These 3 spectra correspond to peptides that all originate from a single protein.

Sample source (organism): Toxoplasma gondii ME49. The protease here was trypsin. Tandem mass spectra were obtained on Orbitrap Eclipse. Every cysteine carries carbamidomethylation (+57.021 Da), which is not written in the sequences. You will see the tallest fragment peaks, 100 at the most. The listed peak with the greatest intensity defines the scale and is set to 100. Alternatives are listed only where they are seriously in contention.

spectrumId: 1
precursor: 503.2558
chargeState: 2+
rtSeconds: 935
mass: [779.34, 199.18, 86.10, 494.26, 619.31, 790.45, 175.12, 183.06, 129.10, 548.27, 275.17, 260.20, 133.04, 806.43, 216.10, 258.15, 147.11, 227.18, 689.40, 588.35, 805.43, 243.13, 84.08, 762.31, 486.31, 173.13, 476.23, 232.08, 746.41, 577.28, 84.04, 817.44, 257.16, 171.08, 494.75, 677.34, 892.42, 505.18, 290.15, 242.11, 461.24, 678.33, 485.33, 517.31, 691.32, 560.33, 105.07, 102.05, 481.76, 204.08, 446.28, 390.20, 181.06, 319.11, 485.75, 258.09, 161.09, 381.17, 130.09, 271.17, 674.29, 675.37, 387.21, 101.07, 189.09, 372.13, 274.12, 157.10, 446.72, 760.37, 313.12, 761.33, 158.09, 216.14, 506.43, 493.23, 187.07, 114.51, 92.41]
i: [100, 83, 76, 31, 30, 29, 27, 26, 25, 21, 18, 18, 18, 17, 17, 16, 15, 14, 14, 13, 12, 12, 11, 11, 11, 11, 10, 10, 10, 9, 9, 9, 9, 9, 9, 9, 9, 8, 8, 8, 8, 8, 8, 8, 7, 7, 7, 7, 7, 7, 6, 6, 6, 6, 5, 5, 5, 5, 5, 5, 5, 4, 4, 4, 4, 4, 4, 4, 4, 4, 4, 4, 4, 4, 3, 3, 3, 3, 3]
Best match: LICASADQK
Probability correct: 0.99
Also possible: none
Ions assigned: 84.04 [immonium Q-NH3], 84.08 [immonium K-NH3], 86.10 [immonium L/I], 101.07 [immonium Q], 129.10 [y1-H2O], 130.09 [y1-NH3], 133.04 [immonium C(cam)], 147.11 [y1], 187.07 [internal-AD], 199.18 [a2], 204.08 [internal-CA-CO], 227.18 [b2], 232.08 [internal-CA], 257.16 [y2-H2O], 258.15 [y2-NH3], 274.12 [internal-IC], 275.17 [y2], 319.11 [internal-CAS], 381.17 [y7-H2O++], 387.21 [b3], 390.20 [y3], 446.72 [y8++], 461.24 [y4], 494.75 [parent-NH3++], 548.27 [y5], 619.31 [y6], 761.33 [y7-H2O], 762.31 [y7-NH3], 779.34 [y7], 892.42 [y8]

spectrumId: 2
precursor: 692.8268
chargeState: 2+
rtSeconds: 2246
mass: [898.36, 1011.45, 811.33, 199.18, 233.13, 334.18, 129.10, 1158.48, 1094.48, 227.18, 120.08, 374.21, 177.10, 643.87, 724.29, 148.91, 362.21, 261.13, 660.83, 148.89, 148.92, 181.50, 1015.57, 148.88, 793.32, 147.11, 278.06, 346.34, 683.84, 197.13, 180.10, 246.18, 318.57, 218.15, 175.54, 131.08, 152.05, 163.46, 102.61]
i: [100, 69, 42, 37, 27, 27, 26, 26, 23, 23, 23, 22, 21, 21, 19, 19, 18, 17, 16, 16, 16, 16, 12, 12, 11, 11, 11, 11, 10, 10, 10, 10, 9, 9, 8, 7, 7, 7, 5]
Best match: LLM[+15.9949]LSSCSDGSAK
Probability correct: 0.99
Also possible: none
Ions assigned: 129.10 [y1-H2O], 147.11 [y1], 199.18 [a2], 218.15 [y2], 227.18 [b2], 233.13 [internal-LM[+15.9949]-CO], 261.13 [internal-LM[+15.9949]], 362.21 [y4], 374.21 [b3], 660.83 [parent-CH4SO++], 724.29 [y7], 793.32 [y8-H2O], 811.33 [y8], 898.36 [y9], 1011.45 [y10], 1094.48 [y11-CH4SO], 1158.48 [y11]

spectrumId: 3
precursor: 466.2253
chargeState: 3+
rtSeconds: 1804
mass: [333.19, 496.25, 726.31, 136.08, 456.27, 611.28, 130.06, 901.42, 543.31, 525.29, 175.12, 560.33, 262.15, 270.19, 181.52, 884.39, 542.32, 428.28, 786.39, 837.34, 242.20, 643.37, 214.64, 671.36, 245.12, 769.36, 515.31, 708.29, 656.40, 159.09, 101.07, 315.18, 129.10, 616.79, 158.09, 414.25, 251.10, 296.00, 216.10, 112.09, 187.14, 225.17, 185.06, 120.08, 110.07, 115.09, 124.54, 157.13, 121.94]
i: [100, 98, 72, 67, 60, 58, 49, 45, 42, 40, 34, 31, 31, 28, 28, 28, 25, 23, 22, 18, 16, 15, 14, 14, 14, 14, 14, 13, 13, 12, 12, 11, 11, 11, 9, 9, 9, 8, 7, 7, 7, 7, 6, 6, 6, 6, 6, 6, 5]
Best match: RLWSQDDYASR
Probability correct: 0.99
Also possible: none
Ions assigned: 101.07 [immonium Q], 112.09 [immonium R-NH3], 136.08 [immonium Y], 158.09 [y1-NH3], 159.09 [immonium W], 175.12 [y1], 216.10 [internal-SQ], 242.20 [a2], 245.12 [y2-NH3], 262.15 [y2], 270.19 [b2], 315.18 [y3-H2O], 333.19 [y3], 428.28 [a3], 456.27 [b3], 496.25 [y4], 515.31 [a4], 525.29 [b4-H2O], 543.31 [b4], 611.28 [y5], 643.37 [a5], 671.36 [b5], 708.29 [y6-H2O], 726.31 [y6], 769.36 [b6-NH3], 786.39 [b6], 837.34 [y7-NH3], 884.39 [b7-NH3], 901.42 [b7]

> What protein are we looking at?
Eukaryotic translation initiation factor 3 subunit I (TGME49_289830, A0A125YIM1).

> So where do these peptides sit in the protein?
LICASADQK (67-75), RLWSQDDYASR (140-150), LLMLSSCSDGSAK (203-215).

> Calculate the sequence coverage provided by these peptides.
Covered residues: 33/335 (10%).